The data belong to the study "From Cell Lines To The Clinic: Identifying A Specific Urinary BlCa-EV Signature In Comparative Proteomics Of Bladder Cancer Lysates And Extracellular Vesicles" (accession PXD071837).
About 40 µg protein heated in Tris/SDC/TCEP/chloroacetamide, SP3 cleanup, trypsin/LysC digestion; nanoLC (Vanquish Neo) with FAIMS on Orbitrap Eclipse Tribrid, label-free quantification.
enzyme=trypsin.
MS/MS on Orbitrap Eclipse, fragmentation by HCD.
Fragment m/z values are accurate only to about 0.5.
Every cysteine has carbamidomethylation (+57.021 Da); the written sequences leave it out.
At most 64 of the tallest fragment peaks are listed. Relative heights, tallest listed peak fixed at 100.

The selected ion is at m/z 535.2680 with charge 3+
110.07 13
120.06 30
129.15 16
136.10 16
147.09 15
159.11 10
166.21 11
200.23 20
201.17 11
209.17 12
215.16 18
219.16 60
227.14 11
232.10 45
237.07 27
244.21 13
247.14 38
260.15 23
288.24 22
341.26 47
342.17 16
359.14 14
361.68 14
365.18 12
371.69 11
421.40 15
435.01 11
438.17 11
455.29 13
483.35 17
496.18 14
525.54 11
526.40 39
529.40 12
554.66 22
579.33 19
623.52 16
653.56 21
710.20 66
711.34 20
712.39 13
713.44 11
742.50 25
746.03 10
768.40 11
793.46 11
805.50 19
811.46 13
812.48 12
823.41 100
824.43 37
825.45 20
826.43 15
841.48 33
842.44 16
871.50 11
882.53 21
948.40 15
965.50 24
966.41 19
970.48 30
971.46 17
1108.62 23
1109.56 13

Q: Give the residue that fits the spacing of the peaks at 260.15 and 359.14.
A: The spacing of 98.99 matches valine (V), whose residue mass is 99.07.

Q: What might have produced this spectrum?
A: CVVHPEAGDLANPPK
Conf.: firm, 99%

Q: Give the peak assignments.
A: y3 341.26, a2 232.10, y5 526.40, b9 965.50, b2 260.15, y11 1108.62, y9 882.53, b9++ 483.35, y12++ or b12-H2O++ 623.52, y1-H2O 129.15, y1 147.09, b6++ 361.68, b3 359.14, y4 455.29, y2 244.21, y11 M+1 1109.56, y8 811.46, H immonium 110.07, precursor-H2O+++ 529.40, b7 793.46